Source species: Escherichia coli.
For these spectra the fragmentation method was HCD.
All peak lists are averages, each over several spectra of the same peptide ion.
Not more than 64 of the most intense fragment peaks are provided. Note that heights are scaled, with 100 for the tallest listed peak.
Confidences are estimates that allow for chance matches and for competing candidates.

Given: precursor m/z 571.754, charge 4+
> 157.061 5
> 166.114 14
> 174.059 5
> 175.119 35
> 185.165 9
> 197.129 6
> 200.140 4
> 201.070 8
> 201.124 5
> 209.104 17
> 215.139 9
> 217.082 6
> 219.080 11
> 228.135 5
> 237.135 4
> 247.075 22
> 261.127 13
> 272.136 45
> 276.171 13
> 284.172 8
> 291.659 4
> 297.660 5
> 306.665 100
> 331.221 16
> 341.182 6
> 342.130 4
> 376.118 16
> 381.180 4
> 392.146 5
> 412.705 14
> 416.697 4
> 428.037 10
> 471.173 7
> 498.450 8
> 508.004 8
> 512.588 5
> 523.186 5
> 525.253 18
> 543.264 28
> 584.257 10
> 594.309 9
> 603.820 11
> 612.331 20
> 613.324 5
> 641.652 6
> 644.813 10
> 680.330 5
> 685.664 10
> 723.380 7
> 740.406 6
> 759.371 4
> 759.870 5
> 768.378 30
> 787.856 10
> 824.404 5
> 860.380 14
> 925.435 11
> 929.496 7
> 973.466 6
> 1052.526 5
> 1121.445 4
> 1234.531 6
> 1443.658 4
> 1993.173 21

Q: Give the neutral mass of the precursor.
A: The neutral mass is 2282.987 Da, from (m/z − 1.00728) × 4.

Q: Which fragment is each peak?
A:
y1 +R 175.119
y2 +R 331.221
y2 2+ 166.114
b2 +MD 247.075
b3 +E 376.118
b4 +F 523.186
b9 1121.445
b10 +L 1234.531
b13 2+ +KPD 787.856
y5-H3PO4 2+ 306.665
y7-H3PO4 824.404
y7-H3PO4 2+ 412.705
y13-H3PO4 2+ 768.378
a2 219.080
int. DR 272.136
int. FK 276.171
int. KPD 341.182
int. PED 342.130
int. DEF 392.146
int. PEDE 471.173
int. PEDEL 584.257

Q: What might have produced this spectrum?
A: MDEFKPEDELKPDPS(ph)DRR 0.99

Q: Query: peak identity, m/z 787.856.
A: That peak, m/z 787.856, is b13 2+: the first 13 residues (MDEFKPEDELKPD), charge 2+.

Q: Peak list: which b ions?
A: b2, b3, b4, b9, b10 and b13.

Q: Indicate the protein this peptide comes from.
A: Cell division protein DamX (damX, P11557), residues 1 to 18.

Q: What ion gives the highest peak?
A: That peak, m/z 306.665, is y5-H3PO4 2+: the last 5 residues (PSDRR), charge 2+ after loss of phosphoric acid.